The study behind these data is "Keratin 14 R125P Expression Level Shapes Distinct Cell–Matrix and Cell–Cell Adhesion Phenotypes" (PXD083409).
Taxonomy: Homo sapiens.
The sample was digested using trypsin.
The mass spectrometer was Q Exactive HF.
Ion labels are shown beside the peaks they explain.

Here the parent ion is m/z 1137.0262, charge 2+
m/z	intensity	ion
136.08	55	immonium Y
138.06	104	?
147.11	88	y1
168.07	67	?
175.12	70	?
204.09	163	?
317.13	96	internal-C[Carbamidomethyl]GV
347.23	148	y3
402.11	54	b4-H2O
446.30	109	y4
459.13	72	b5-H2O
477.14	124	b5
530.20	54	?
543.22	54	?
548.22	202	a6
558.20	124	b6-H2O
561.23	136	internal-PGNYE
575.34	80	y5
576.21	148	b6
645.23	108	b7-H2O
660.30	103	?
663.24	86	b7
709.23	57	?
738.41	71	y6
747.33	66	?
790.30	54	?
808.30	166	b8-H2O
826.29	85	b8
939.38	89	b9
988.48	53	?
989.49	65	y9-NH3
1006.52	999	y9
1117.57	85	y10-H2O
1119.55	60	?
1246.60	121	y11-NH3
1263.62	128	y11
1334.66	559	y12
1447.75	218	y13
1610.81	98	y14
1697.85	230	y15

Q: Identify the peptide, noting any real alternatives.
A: N[Deamidated]GSC[Carbamidomethyl]GVSYIAQEPGNYEVSIK - 0.99

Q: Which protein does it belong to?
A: Filamin-B (FLNB, O75369), residues 2245 to 2265.

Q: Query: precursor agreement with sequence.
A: A theoretical m/z of 1137.0232 puts the error at +2.7 ppm.